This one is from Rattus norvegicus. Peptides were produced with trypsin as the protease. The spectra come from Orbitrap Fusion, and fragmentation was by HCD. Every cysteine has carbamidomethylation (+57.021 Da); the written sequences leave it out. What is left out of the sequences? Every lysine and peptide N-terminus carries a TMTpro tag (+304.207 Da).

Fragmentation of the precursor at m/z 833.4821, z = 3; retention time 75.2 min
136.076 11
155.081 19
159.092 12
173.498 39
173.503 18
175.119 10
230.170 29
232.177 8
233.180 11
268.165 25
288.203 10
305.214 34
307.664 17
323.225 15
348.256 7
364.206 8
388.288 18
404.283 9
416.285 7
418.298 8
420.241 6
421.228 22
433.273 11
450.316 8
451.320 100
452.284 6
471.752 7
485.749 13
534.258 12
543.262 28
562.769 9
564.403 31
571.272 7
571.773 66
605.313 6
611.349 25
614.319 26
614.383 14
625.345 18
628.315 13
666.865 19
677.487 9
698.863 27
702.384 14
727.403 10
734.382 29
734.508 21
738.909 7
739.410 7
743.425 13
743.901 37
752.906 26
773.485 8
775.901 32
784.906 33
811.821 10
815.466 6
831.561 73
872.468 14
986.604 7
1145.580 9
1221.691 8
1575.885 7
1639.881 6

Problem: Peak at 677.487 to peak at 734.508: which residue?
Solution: Gap 57.021: glycine (G), residue mass 57.021.

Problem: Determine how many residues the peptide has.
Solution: 18 residues in total.

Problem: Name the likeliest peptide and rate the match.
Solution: ARPGEITGYM[+15.9949]ATVPGLLK
Match confidence: very strong, 99%
Other contenders: none in contention

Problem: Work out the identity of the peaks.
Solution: [(136.076, "immonium Y"), (268.165, "internal PGL"), (305.214, "whole tag"), (348.256, "a1"), (416.285, "y5^2"), (451.320, "y1"), (564.403, "y2"), (625.345, "b9^2"), (677.487, "y3"), (698.863, "b10^2"), (734.382, "b11^2"), (734.508, "y4"), (775.901, "b12-H2O^2"), (784.906, "b12^2"), (815.466, "b5"), (831.561, "y5")]
Likely interfering peptide: GHDLNEDGLVSWEEYK (3+), giving b3 614.319, y2 614.383, b4 727.403, y3 743.425, y4 872.468, y6 1145.580